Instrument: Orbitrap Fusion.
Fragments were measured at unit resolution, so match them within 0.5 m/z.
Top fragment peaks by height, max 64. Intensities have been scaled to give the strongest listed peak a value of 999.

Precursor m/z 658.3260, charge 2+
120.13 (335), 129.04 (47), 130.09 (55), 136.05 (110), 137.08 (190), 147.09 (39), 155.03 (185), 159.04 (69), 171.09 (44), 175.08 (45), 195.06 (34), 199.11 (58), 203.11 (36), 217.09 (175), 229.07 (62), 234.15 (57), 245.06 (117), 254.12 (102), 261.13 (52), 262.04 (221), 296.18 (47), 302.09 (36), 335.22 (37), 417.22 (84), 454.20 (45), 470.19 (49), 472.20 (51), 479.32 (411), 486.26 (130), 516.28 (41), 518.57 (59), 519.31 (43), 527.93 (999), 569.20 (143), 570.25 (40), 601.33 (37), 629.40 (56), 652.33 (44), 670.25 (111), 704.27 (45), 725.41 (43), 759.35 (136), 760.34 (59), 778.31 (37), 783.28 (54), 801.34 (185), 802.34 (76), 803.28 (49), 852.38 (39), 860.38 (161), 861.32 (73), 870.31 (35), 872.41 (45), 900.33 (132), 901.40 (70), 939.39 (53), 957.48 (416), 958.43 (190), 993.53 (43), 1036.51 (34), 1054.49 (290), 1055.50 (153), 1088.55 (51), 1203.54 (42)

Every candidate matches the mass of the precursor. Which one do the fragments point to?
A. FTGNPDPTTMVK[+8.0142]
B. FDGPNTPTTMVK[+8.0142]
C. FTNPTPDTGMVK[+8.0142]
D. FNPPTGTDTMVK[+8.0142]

Select D (FNPPTGTDTMVK[+8.0142]). Counting the matched b and y ions gives 3 for A, 4 for B, 2 for C and 11 for D.

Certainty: firm
Annotation:
y_1-H2O+ 137.08
y_1+ 155.03
a_2+ 234.15
b_2-NH3+ 245.06
y_2+ 254.12
b_2+ 262.04
y_9++ 479.32
y_4+ 486.26
y_10++ 527.93
y_5+ 601.33
y_7+ 759.35
y_7+ iso1 760.34
y_8+ 860.38
y_8+ iso1 861.32
y_9-H2O+ 939.39
y_9+ 957.48
y_9+ iso1 958.43
y_10-H2O+ 1036.51
y_10+ 1054.49
y_10+ iso1 1055.50